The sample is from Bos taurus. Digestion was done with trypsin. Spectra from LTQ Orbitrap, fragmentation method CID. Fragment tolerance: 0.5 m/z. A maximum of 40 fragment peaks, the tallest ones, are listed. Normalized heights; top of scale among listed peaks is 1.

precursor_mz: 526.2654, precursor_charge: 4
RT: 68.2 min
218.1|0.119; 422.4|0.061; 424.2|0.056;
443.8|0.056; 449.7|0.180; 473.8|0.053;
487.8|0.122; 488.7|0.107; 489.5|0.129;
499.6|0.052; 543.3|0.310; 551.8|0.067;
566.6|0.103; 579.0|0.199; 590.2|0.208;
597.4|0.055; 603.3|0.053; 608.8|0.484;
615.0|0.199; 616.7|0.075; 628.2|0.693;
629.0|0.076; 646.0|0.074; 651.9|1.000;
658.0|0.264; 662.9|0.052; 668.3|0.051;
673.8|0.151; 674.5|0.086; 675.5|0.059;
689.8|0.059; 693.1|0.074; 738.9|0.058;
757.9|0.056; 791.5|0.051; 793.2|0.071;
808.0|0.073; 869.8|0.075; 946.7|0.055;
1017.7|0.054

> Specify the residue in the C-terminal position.
Lysine (K)

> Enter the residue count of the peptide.
Length: 19 residues.

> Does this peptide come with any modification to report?
No, none to report.

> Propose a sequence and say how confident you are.
MEEKAEEVAPKEELAAEAK
Chance of being right: 99%
Competing matches: -

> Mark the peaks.
m/z 218.1: y2
m/z 489.5: y5
m/z 543.3: y10++
m/z 579.0: y11++
m/z 628.2: y12++
m/z 693.1: y13++
m/z 793.2: y15++
m/z 615.0: y17+++
m/z 658.0: y18+++
m/z 424.2: b7++
m/z 473.8: b8++
m/z 608.8: y17-H2O+++
m/z 651.9: y18-H2O+++

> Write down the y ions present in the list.
y2, y5, y10, y11, y12, y13, y15, y17 and y18.

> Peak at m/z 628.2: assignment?
Peak m/z 628.2 -> y12++: the last 12 residues (VAPKEELAAEAK), charge 2+.

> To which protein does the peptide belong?
Neurofilament medium polypeptide (NEFM, O77788), residues 593 to 611.

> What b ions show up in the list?
b7 and b8.